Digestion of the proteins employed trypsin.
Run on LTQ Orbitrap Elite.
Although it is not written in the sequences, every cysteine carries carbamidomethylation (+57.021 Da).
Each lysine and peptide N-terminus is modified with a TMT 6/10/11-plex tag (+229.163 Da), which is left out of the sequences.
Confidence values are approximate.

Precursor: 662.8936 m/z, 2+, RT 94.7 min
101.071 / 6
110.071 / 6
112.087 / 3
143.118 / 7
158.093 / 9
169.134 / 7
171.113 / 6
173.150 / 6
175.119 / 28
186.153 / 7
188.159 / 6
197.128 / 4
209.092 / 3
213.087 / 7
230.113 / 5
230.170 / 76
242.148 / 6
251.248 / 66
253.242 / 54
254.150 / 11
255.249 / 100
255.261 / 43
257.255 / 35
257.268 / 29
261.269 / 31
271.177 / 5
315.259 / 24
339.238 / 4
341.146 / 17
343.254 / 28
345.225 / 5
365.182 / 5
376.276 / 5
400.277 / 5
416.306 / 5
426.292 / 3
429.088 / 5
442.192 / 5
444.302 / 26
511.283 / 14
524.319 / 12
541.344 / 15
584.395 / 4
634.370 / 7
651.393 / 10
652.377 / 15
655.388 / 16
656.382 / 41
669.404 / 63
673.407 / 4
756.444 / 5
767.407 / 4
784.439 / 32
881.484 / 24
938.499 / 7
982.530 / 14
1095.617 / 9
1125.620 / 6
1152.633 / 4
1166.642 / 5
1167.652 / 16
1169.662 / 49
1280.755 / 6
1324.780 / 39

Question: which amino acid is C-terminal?
Arginine (R)

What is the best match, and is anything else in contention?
{"LTPDQPVGLR": 0.99}

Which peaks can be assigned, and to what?
175.119	y1
345.225	y3
271.177	y5++
669.404	y6
982.530	y9
343.254	b1
444.302	b2
656.382	b4
784.439	b5
158.093	y1-NH3
524.319	y5-NH3
652.377	y6-NH3
426.292	b2-H2O
767.407	b5-NH3
315.259	a1
416.306	a2
756.444	a5
1324.780	parent
254.150	int. PVG
341.146	int. PDQ
442.192	int. TPDQ
101.071	Imm-Q
112.087	Imm-R-NH3
230.170	cleaved tag

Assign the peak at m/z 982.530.
What appears at m/z 982.530 is y9, namely the last 9 residues (TPDQPVGLR), charge 1+.